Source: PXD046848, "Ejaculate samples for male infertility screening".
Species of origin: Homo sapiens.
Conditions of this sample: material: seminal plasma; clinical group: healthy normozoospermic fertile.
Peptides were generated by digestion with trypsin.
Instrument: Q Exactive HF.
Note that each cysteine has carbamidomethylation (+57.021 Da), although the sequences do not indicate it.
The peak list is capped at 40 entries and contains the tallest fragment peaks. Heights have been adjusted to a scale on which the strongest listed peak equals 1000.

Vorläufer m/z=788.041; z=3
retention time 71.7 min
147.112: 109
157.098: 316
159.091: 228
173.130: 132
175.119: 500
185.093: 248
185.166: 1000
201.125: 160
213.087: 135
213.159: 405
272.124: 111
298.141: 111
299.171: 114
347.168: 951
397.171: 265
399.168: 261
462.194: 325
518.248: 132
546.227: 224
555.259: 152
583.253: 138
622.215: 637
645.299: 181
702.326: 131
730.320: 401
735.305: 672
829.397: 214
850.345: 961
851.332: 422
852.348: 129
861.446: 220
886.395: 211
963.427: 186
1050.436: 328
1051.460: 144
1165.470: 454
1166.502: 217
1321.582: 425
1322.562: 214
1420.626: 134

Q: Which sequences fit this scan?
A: IVPSPDWFVGVDSLDLCDGDR [99%]

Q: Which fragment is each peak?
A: {"internal VG": 157.098, "imm(W)": 159.091, "y1": 175.119, "internal PS": 185.093, "a2": 185.166, "internal PD": 213.087, "b2": 213.159, "internal GVD": 272.124, "y3": 347.168, "internal PSPD": 397.171, "internal PDW": 399.168, "y4": 462.194, "y10(2+)": 583.253, "y5": 622.215, "internal PDWFV": 645.299, "internal PDWFVG": 702.326, "internal PSPDWF": 730.320, "y6": 735.305, "y7": 850.345, "y8": 963.427, "y9": 1050.436, "y10": 1165.470, "y12": 1321.582, "y13": 1420.626}